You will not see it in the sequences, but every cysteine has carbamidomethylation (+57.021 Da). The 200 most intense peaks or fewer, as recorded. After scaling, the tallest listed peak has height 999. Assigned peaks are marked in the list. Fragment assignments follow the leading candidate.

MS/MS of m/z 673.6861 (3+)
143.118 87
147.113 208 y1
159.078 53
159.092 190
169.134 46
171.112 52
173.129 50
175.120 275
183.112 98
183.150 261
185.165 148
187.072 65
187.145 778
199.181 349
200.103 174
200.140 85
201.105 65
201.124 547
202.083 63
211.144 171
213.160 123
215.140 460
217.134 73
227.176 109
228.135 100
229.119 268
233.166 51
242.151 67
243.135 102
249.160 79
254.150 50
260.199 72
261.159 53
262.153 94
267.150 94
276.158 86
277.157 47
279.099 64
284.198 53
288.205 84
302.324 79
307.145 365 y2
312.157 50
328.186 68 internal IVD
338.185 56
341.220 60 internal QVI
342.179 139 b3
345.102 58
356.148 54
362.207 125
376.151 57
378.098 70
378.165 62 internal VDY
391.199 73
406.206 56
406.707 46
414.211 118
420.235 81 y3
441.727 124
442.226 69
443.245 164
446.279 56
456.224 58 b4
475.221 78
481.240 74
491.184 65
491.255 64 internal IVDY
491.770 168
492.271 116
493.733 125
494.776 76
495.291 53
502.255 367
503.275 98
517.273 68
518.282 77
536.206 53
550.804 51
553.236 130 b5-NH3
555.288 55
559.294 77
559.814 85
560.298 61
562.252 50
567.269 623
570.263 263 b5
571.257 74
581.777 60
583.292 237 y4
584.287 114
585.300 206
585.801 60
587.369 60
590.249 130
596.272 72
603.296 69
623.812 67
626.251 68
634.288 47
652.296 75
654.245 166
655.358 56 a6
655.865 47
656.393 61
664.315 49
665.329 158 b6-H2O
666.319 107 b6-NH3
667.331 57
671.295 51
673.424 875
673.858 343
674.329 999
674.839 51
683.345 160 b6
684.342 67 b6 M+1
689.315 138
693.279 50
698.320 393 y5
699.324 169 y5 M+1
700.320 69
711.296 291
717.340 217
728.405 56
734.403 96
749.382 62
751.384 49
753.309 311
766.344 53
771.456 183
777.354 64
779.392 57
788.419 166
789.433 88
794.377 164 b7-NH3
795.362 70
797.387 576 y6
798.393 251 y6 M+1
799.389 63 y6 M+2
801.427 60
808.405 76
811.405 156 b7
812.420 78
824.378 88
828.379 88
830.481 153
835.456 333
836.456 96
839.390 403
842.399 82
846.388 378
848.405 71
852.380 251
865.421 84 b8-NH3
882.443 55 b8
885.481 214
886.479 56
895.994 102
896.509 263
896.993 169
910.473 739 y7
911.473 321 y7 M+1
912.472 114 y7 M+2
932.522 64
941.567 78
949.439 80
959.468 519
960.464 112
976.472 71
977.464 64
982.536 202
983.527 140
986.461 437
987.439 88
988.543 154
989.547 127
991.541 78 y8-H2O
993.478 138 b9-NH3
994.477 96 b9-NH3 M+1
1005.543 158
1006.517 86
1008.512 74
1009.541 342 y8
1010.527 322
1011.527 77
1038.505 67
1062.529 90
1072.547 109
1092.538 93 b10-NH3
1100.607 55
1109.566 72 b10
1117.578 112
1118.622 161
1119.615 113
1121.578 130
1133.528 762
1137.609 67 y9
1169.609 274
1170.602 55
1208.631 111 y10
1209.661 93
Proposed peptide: VNQNNLQAQVIVDYLCK (0.99)
Modifications: only the fixed ones; Elemental formula: C87H143N25O28S; Monoisotopic mass: 2018.0255 Da; Error: +5.4 ppm; Intensity explained: 22%; Bonds covered: 14 of 16; Order not fixed by the main ion series: V1-Q3
Probable second peptide in the scan: TIFFKDDGNYK (2+), giving b2 215.140, b3 362.207, y4 481.240, y5 596.272, y6 711.296, y7 839.390, y8 986.461, y9 1133.528

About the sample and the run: Sample origin: Homo sapiens. The study asks how tyrosine phosphorylation of RIPK1 regulates TNF-induced cell death and inflammation. For the proteomics part, Flag-tagged human RIPK1 was overexpressed in HEK293T cells and immunoprecipitated to identify associated proteins, including candidate kinases, by LC-MS/MS of excised gel bands. The sample: strain: HEK293T; material: cells; genotype: overexpression of Flag-tagged human RIPK1; treatment: anti-Flag pull-down of Flag-RIPK1; extract: anti-Flag immunoprecipitate, in-gel tryptic digest. Proteolysis was carried out with trypsin. Recorded with HCD fragmentation (instrument: Orbitrap Fusion).